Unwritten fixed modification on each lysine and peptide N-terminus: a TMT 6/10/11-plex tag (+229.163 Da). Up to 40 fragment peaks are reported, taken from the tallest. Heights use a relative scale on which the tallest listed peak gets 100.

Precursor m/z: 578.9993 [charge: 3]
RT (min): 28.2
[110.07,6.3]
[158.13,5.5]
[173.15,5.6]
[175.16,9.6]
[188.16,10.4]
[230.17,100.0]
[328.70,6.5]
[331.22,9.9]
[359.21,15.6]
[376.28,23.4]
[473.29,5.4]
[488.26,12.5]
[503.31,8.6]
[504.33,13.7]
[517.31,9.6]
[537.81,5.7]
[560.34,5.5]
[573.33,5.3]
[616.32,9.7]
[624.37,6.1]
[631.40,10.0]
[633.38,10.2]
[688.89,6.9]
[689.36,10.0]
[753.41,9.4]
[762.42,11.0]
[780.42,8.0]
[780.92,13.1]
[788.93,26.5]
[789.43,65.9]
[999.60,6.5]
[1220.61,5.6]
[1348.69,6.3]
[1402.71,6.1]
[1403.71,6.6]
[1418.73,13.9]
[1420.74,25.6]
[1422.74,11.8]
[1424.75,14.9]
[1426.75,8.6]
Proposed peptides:
- EEQKEEQK (prob. 99%)
PTMs: only the fixed ones; Molecular formula: C66[13C]12H130N15[15N]3O25; Calculated monoisotopic mass: 1733.9768 Da; Bond coverage: 7 of 7; Measured neutral mass: 1733.976 Da; Residues whose order the peaks leave open: none
What each peak is: 230.17 -> cleaved tag, 376.28 -> y1, 359.21 -> b1, 504.33 -> y2, 488.26 -> b2, 762.42 -> y4, 633.38 -> y3, 331.22 -> a1, 616.32 -> b3, 688.89 -> y7++, 624.37 -> y6++, 560.34 -> y5++, 573.33 -> precursor-NH3+++

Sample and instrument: Sample species: Homo sapiens. Digestion protease: trypsin. Mass spectrometer LTQ Orbitrap, fragmentation HCD.